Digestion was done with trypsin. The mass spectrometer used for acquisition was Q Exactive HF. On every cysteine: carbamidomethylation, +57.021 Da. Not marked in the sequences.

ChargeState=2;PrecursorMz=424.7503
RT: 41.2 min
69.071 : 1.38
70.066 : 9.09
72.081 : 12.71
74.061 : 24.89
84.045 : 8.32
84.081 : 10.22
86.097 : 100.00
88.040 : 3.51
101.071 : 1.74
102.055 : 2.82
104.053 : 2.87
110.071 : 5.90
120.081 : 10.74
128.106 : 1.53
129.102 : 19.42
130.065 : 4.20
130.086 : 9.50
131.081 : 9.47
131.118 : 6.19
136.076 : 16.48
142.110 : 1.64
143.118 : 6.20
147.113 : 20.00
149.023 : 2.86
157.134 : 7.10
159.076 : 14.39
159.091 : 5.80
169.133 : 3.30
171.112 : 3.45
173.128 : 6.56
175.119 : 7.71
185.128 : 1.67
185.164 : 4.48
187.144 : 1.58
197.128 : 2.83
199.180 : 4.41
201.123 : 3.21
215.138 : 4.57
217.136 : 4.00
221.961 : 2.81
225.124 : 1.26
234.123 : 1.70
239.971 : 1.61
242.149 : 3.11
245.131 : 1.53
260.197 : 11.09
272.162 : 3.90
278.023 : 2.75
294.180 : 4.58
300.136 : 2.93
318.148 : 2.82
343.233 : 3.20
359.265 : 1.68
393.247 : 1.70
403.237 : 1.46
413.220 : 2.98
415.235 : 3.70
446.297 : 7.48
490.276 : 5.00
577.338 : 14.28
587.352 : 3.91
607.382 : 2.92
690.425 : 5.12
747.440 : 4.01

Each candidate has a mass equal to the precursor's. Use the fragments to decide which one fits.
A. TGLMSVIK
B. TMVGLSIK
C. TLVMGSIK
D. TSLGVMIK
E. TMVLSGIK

A: TGLMSVIK.

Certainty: confident
Marked peaks:
mz,ion
72.081,immonium V
74.061,a1+
84.081,immonium K-NH3
86.097,immonium L/I
104.053,immonium M
129.102,y1-H2O+
130.086,y1-NH3+
131.081,a2+
143.118,int. GL-CO
147.113,y1+
159.076,b2+
171.112,int. GL
215.138,y4-NH3++
217.136,int. LM-CO
245.131,int. LM
260.197,y2+
272.162,b3+
300.136,int. MSV-H2O
318.148,int. MSV
359.265,y3+
446.297,y4+
577.338,y5+
690.425,y6+
747.440,y7+